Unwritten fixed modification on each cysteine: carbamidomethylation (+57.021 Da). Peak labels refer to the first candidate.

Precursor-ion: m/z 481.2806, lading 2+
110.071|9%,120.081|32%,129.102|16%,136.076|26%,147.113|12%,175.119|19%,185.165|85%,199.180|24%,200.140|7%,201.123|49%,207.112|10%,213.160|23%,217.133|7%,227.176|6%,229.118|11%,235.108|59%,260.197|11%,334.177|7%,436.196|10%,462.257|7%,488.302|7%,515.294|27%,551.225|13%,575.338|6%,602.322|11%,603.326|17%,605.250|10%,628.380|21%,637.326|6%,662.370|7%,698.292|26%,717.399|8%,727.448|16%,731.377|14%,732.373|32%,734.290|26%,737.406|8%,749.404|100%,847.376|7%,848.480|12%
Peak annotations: y1 +K = 147.11, y2 +L = 260.20, y4 +SD = 462.26, y5 +L = 575.34, y6 +S = 662.37, y7 +S = 749.40, y8 +V = 848.48, b2 +LV = 213.16, y1-H2O = 129.10, y7-NH3 = 732.37, a2 = 185.17
Peptide matches:
* LVSSLSDLK (99%)
Modified residues: none
Precursor error: -2.6 ppm
Explained intensity: 39%
Bonds covered: 7 of 8
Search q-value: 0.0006
Stretches of unproven order: S6-D7

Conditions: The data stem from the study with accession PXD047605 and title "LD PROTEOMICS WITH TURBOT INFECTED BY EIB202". Sampled organism(s): Scophthalmus maximus. Experimental condition: material: liver lipid droplets; time: 48 hours post-injection; treatment: PBS injection (control). The enzyme used for digestion was trypsin. Fragmentation by HCD; spectra measured on Q Exactive HF.